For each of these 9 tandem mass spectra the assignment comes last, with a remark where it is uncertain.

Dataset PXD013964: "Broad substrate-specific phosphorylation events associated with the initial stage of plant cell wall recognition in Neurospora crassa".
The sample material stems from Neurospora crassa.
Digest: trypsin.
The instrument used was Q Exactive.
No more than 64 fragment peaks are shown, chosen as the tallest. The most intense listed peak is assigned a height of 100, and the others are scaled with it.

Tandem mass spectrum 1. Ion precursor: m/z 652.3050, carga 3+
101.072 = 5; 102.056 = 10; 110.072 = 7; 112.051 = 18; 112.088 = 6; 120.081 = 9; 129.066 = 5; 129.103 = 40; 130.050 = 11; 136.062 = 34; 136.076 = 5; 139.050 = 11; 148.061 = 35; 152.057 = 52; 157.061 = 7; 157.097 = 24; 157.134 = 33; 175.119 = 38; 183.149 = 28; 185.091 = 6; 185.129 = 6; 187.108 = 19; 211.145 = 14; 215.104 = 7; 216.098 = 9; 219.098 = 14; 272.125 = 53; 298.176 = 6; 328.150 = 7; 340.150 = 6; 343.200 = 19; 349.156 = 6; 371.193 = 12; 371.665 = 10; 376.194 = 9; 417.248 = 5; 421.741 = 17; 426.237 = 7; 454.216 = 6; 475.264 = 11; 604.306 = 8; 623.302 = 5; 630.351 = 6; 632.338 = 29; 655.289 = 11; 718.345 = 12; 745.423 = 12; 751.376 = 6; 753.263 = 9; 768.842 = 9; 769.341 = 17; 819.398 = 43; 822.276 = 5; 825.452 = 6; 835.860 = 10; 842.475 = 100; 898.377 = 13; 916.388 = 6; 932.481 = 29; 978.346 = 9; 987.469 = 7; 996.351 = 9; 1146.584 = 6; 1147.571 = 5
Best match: RNNS[Phospho]SGGSSSVPLSQIER
P(correct): 0.65
Also possible: RNNSS[Phospho]GGSSSVPLSQIER (0.35)
Localization is not certain.
Measured neutral mass: 1953.893 Da
Assignments under the best match: 101.072 imm. Q | 102.056 imm. E | 112.088 imm. R-17 | 175.119 y1 | 298.176 internal PLS | 328.150 b7-98^2 | 371.193 internal QIE | 371.665 b8-98^2 | 417.248 y3 | 421.741 y7^2 | 426.237 internal PLSQ | 454.216 b4-98 | 632.338 y5 | 655.289 b7-98 | 745.423 y6 | 753.263 b7 | 825.452 y7-17 | 842.475 y7 | 916.388 b10-98 | 996.351 b10-18

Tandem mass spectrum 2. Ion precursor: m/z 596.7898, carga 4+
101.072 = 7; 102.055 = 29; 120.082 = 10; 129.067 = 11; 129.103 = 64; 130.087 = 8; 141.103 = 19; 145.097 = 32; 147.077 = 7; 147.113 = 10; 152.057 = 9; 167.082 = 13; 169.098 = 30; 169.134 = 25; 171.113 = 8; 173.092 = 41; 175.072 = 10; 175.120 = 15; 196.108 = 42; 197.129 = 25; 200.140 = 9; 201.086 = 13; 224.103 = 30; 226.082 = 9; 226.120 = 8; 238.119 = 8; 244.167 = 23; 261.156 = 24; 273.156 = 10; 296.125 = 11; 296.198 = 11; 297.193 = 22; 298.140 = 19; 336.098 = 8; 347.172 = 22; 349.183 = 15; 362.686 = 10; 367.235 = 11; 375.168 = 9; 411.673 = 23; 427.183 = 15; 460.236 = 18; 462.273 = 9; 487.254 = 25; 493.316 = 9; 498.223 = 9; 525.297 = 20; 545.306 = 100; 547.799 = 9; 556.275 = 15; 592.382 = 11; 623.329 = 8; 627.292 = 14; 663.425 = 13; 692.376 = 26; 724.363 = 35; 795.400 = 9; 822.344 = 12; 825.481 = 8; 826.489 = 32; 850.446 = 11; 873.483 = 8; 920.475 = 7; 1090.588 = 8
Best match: TATPAEEAEPAKPVVAPAS[Phospho]PENK
P(correct): 0.90
Mods: phosphorylation on S19 | Chemical formula: C100H163N26O39P | Measured neutral mass: 2383.130 Da | Order not fixed by the main ion series: T1-A2, T3-A16, P17-S19, P20-E21
Assignments: 102.055 imm. E | 129.103 y1-18 | 130.087 y1-17 | 145.097 a2 | 147.113 y1 | 173.092 b2 | 261.156 y2 | 296.198 internal PVV | 297.193 internal PAK | 298.140 internal PAE | 336.098 internal PAS[Phospho] | 362.686 y7-98^2 | 367.235 internal PVVA | 411.673 y7^2 | 427.183 internal PAEE | 487.254 y4 | 493.316 internal PAKPV | 498.223 internal PAEEA | 556.275 y5-98 | 592.382 internal PAKPVV | 724.363 y7-98 | 795.400 y8-98 | 822.344 y7 | 1090.588 y11-98

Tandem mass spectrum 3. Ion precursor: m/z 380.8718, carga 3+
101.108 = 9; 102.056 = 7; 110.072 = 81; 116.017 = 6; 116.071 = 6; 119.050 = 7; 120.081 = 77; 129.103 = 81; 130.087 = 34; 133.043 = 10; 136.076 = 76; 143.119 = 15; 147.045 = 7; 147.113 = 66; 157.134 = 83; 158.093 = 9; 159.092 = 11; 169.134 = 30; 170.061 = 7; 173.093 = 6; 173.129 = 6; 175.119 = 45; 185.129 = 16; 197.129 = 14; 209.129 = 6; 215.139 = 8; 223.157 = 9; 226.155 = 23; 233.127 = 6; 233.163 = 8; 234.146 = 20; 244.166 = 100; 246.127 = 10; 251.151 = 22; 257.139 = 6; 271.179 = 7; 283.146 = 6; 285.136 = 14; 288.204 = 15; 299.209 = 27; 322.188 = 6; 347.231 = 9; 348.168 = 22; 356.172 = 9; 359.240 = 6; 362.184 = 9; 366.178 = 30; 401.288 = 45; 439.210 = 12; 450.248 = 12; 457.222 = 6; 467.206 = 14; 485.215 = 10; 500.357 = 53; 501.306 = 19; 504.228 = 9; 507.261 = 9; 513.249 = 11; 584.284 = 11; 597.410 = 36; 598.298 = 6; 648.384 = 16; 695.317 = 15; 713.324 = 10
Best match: KFMNLC[Carbamidomethyl]LSK
P(correct): 0.90
Mods: carbamidomethylation on C6 | Chemical formula: C50H85N13O13S2 | Measured neutral mass: 1139.594 Da | Order not fixed by the main ion series: K1-L5
Assignments: 101.108 a1 | 120.081 imm. F | 129.103 y1-18 | 130.087 y1-17 | 133.043 imm. C(cam) | 147.113 y1 | 234.146 y2 | 347.231 y3 | 504.228 b4-17 | 507.261 y4

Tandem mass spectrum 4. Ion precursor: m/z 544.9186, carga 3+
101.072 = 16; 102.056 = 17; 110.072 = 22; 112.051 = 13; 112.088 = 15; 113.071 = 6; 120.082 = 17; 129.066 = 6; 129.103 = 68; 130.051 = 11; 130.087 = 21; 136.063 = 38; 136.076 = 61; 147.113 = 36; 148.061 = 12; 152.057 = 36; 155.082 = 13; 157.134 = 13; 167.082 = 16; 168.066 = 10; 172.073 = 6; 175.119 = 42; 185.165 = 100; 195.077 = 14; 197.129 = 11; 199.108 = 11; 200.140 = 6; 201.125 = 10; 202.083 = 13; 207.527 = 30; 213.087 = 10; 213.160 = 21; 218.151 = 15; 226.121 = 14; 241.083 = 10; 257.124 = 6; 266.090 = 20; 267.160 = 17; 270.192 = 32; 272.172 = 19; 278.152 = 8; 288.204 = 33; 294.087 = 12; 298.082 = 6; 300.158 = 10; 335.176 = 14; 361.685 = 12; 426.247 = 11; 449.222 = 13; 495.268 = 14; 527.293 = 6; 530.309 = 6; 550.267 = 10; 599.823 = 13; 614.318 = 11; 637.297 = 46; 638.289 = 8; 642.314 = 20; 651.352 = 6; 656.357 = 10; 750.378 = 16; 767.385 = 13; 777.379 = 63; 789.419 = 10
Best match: RLSSS[Phospho]NGTLSTNGMK
P(correct): 0.30
Also possible: RLSS[Phospho]SNGTLSTNGMK (0.25); RLS[Phospho]SSNGTLSTNGMK (0.25); RLSSSNGT[Phospho]LSTNGMK (0.20)
Localization is not certain.
Measured neutral mass: 1631.734 Da
Assignments under the best match: 112.088 imm. R-17 | 129.103 y1-18 | 130.087 y1-17 | 147.113 y1 | 270.192 b2 | 278.152 y2 | 335.176 y3 | 426.247 b4-18 | 449.222 y4 | 550.267 y5 | 637.297 y6 | 750.378 y7

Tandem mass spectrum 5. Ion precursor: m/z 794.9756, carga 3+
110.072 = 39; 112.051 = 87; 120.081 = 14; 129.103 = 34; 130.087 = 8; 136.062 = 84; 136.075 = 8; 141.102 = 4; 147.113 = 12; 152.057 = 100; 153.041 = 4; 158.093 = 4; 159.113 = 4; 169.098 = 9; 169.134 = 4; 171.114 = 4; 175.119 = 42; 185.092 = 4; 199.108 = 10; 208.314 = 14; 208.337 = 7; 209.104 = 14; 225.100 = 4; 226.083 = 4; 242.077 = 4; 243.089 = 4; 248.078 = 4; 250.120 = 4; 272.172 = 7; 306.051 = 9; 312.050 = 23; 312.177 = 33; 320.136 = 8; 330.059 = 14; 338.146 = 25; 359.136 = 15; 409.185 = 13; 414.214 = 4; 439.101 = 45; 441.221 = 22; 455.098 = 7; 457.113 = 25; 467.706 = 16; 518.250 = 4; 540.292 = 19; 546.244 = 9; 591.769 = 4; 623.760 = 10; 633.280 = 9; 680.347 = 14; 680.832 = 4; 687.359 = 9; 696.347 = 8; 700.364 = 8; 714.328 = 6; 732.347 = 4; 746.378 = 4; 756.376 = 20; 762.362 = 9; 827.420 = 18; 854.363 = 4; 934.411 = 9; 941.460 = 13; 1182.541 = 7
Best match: AEHAHSVSDAGS[Phospho]DNAS[Phospho]FVEHR
P(correct): 0.98
Mods: phosphorylation on S12 and phosphorylation on S16 | Chemical formula: C91H137N31O41P2 | Measured neutral mass: 2381.905 Da | Order not fixed by the main ion series: A1-H3, S8-D9, A10-A15
Assignments: 110.072 imm. H | 120.081 imm. F | 158.093 y1-17 | 175.119 y1 | 312.177 y2 | 320.136 b3-18 | 338.146 b3 | 409.185 b4 | 414.214 y7-98^2 | 441.221 y3 | 467.706 b9^2 | 518.250 a5 | 540.292 y4 | 546.244 b5 | 623.760 b13-98^2 | 633.280 b6 | 687.359 y5 | 714.328 b7-18 | 732.347 b7 | 756.376 y6-98 | 827.420 y7-98 | 854.363 y6 | 934.411 b9 | 941.460 y8-98

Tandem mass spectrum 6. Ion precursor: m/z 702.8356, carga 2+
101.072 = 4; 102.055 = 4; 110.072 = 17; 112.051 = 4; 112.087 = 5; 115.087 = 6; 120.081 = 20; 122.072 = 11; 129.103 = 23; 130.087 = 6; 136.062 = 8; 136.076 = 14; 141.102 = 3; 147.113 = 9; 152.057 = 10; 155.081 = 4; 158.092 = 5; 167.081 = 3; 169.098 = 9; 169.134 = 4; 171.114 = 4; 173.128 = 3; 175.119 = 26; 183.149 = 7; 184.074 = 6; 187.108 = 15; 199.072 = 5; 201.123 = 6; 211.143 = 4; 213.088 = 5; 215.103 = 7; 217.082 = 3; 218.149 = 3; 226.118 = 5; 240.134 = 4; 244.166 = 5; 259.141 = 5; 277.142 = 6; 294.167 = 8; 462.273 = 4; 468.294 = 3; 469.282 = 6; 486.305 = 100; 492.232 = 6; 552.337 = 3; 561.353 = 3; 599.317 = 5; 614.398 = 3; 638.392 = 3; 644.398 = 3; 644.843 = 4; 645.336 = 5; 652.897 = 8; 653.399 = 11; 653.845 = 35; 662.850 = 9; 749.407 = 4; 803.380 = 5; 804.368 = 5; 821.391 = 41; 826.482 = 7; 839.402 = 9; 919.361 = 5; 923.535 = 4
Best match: HRES[Phospho]TLDPLTR
P(correct): 0.70
Also possible: HREST[Phospho]LDPLTR (0.20)
Localization is not certain.
Measured neutral mass: 1403.657 Da
Assignments under the best match: 102.055 imm. E | 110.072 imm. H | 112.087 imm. R-17 | 158.092 y1-17 | 175.119 y1 | 183.149 internal PL-28 | 211.143 internal PL | 213.088 internal DP | 259.141 y2-17 | 277.142 b2-17 | 294.167 b2 | 468.294 y4-18 | 469.282 y4-17 | 486.305 y4 | 492.232 b4-98 | 653.845 precursor-98^2 | 821.391 b7-98 | 919.361 b7

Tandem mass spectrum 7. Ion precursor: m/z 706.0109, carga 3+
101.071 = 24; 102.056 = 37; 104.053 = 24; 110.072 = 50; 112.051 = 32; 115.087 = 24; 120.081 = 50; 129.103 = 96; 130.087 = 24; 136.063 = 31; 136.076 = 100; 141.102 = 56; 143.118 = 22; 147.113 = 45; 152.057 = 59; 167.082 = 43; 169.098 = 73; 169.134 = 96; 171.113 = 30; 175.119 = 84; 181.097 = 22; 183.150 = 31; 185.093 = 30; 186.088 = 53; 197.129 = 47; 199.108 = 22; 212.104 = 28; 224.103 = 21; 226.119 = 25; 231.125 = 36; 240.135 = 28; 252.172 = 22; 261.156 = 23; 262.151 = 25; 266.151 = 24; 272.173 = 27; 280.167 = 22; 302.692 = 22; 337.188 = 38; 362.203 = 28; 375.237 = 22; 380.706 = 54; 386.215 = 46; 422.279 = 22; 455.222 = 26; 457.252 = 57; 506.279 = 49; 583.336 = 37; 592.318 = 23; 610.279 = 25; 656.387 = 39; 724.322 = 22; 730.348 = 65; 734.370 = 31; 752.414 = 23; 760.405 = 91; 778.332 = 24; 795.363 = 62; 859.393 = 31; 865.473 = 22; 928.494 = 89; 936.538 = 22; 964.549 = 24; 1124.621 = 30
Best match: AATDPT[Phospho]ANAVPVPAPAMVTGGK
P(correct): 0.50
Also possible: AAT[Phospho]DPTANAVPVPAPAMVTGGK (0.40)
Localization is not certain.
Measured neutral mass: 2115.011 Da
Assignments under the best match: 104.053 imm. M | 115.087 a2 | 129.103 y1-18 | 130.087 y1-17 | 147.113 y1 | 226.119 b3-18 | 240.135 internal APA | 261.156 y3 | 266.151 internal PAP | 337.188 internal PAPA | 362.203 y4 | 380.706 y8^2 | 592.318 y6 | 610.279 b7-98 | 724.322 b8-98 | 760.405 y8 | 795.363 b9-98 | 928.494 y10 | 1124.621 y12

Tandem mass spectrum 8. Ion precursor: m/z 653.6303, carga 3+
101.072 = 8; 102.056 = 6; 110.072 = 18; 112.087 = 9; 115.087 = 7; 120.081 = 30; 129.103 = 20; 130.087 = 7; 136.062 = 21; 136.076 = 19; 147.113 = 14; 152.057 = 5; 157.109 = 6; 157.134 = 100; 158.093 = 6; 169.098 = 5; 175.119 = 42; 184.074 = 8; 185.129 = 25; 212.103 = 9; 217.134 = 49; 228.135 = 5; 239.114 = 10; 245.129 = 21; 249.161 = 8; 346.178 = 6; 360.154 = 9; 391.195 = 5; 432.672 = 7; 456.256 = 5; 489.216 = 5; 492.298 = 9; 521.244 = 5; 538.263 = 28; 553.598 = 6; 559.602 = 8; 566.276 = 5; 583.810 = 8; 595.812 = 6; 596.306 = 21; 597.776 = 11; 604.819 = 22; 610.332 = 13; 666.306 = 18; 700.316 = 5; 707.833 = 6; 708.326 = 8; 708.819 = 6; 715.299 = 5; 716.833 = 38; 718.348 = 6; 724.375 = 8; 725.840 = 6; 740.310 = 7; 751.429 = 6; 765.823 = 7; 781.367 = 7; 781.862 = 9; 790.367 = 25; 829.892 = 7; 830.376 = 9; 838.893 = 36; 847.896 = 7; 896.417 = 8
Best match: AIPFTHTRQS[Phospho]SDFSER
P(correct): 0.50
Also possible: AIPFTHTRQSS[Phospho]DFSER (0.25); AIPFTHT[Phospho]RQSSDFSER (0.20)
Localization is not certain.
Measured neutral mass: 1957.869 Da
Assignments under the best match: 101.072 imm. Q | 102.056 imm. E | 110.072 imm. H | 112.087 imm. R-17 | 120.081 imm. F | 157.109 y1-18 | 157.134 a2 | 158.093 y1-17 | 175.119 y1 | 185.129 b2 | 217.134 internal PF-28 | 239.114 internal TH | 245.129 internal PF | 346.178 internal PFT | 391.195 y3 | 538.263 y4 | 597.776 y10-98^2 | 604.819 b11-98^2 | 666.306 y11-98^2 | 715.299 y11^2 | 716.833 y12-98^2 | 765.823 y12^2 | 790.367 y13-98^2 | 838.893 y14-98^2

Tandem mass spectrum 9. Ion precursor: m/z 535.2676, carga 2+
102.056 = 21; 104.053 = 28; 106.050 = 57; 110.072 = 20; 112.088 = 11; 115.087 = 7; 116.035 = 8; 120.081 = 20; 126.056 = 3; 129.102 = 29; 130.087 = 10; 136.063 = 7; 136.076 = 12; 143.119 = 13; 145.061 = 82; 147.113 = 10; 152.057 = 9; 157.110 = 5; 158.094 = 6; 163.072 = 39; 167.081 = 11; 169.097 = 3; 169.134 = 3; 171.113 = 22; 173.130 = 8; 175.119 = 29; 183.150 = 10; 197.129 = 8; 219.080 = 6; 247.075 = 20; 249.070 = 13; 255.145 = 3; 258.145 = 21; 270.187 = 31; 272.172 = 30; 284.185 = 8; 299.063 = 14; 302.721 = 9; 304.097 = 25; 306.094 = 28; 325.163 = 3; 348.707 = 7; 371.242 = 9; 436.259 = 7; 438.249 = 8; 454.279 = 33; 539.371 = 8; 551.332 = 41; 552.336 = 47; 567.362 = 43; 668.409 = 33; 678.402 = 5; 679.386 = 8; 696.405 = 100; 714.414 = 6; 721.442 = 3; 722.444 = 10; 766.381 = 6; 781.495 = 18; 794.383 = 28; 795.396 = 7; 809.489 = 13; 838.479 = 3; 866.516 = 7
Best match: RTLT[Phospho]LELGS
P(correct): 0.98
Mods: phosphorylation on T4 | Chemical formula: C42H77N12O18P | Measured neutral mass: 1068.521 Da | Order not fixed by the main ion series: R1-L3, T4-E6
Assignments: 102.056 imm. E | 106.050 y1 | 112.088 imm. R-17 | 145.061 y2-18 | 163.072 y2 | 258.145 y3-18 | 284.185 b5-98^2 | 348.707 b6-98^2 | 371.242 b3 | 454.279 b4-98 | 567.362 b5-98 | 696.405 b6-98 | 714.414 y7-98 | 766.381 a6 | 794.383 b6 | 809.489 b7-98 | 866.516 b8-98